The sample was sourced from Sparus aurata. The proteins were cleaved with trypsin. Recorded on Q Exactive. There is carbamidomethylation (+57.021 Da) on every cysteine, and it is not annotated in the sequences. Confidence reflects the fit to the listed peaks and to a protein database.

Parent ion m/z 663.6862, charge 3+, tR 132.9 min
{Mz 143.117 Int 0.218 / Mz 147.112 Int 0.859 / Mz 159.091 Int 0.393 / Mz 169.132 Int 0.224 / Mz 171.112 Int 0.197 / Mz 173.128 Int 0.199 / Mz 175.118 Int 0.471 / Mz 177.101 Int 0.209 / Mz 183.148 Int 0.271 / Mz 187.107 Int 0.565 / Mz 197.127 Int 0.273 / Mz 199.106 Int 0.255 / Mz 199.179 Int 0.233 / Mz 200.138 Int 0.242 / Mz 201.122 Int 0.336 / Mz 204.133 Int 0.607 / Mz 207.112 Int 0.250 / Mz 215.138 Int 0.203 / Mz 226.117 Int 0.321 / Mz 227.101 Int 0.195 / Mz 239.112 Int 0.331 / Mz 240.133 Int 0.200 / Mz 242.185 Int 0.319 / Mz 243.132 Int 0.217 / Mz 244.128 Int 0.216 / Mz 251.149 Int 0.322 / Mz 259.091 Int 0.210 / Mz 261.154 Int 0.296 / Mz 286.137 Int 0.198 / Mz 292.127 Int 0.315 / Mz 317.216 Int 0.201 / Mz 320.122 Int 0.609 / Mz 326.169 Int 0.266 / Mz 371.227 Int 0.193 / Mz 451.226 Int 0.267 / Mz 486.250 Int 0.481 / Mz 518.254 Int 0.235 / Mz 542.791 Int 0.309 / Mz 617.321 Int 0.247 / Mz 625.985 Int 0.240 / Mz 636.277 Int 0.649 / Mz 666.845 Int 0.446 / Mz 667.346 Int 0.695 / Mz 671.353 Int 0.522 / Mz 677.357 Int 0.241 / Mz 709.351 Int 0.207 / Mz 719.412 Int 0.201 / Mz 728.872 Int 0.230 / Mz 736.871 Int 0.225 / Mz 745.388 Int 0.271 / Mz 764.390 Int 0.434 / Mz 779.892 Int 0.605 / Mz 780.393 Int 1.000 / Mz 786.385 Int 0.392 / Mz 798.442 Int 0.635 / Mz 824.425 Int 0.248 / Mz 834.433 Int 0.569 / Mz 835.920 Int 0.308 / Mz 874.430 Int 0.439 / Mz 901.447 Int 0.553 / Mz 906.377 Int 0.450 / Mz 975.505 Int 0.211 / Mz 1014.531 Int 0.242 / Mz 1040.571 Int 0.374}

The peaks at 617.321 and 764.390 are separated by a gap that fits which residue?
The gap equals 147.069 and corresponds to phenylalanine (F), which has a residue mass of 147.068.

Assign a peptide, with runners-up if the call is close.
LKEEYQALIHFVEQNK
Confidence: 99%

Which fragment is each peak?
| m/z | ion |
|---|---|
| 147.11 | y1 |
| 901.45 | y7 |
| 874.43 | y14++ |
| 764.39 | y6 |
| 242.19 | b2 |
| 261.15 | y2 |
| 745.39 | y12++ |
| 451.23 | y7++ |
| 617.32 | y5 |
| 1014.53 | y8 |
| 625.99 | y15+++ |
| 518.25 | y4 |
| 736.87 | y12-NH3++ |
| 244.13 | y2-NH3 |
| 975.51 | b8 |
| 371.23 | b3 |